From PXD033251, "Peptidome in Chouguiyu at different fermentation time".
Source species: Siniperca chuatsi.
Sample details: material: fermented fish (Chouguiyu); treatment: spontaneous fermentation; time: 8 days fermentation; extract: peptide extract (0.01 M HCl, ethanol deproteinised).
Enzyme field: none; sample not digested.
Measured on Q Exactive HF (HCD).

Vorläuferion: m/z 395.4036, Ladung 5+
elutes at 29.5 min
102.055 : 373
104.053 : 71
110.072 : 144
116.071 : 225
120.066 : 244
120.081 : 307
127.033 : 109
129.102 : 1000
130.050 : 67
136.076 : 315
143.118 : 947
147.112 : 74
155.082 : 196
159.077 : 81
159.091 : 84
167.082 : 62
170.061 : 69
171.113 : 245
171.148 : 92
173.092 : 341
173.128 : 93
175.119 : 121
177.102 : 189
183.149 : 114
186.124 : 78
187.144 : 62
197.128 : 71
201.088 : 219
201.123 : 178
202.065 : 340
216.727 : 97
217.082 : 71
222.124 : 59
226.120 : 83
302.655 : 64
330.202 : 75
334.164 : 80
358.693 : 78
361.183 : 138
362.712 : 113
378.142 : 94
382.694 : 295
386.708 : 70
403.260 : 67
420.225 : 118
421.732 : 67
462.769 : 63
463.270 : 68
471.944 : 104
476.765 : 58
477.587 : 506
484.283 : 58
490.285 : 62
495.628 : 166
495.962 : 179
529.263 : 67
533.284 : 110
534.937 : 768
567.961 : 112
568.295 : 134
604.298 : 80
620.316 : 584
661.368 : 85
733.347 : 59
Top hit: AEAVGDWRKNIEDKADR (confidence 99%)
Chemical formula: C83H133N27O29 | Precursor error: +2.7 ppm | Matched intensity: 26% | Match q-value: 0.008 | Source protein: Troponin I (B9VJM2) | Location: 148-164 | Order not fixed by the main ion series: A1-E2, G5-D6, W7-I11, D13-K14, A15-D16
What each peak is:
m/z 102.055: imm. E
m/z 159.091: imm. W
m/z 173.092: a2
m/z 175.119: y1
m/z 201.088: b2
m/z 302.655: y5(2+)
m/z 361.183: y3
m/z 477.587: y11(3+)
m/z 534.937: y13(3+)
m/z 567.961: y14(3+)
m/z 568.295: y14(3+)+i
m/z 604.298: y5
m/z 733.347: y6